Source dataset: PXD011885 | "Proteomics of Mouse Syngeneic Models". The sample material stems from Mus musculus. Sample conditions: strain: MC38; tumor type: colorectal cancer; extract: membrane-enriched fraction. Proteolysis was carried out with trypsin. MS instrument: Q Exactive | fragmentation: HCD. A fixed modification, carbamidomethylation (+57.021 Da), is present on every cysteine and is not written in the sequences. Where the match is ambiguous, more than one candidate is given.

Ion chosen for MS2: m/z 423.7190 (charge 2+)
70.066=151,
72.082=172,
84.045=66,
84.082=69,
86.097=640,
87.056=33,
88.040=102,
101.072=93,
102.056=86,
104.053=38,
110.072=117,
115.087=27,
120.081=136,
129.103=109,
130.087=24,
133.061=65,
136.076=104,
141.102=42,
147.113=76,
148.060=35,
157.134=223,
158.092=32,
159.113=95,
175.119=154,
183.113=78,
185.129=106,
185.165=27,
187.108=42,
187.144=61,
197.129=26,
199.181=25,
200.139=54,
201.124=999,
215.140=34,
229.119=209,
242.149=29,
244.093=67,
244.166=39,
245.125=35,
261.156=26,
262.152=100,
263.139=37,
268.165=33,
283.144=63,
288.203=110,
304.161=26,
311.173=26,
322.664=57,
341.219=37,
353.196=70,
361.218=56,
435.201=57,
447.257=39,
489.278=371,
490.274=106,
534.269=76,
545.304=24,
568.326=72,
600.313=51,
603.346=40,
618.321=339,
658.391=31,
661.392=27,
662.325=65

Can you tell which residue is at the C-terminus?
Arginine, i.e. R.

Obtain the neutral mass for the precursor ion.
845.423 Da, i.e. (m/z − 1.00728) × 2.

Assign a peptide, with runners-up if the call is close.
{"DLEGAVSR": "99%"}

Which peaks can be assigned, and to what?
{"175.119": "y1+", "262.152": "y2+", "361.218": "y3+", "489.278": "y5+", "618.321": "y6+", "229.119": "b2+", "158.092": "y1-NH3+", "245.125": "y2-NH3+", "600.313": "y6-H2O+", "88.040": "a1+", "201.124": "a2+", "159.113": "internal VS-CO", "187.108": "internal VS", "72.082": "immonium V", "84.045": "immonium E-H2O", "86.097": "immonium L/I", "102.056": "immonium E"}

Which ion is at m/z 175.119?
The ion y1+ gives the peak at m/z 175.119; it corresponds to the last residue (R), charge 1+.

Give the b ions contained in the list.
b2.

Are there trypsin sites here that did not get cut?
None were missed.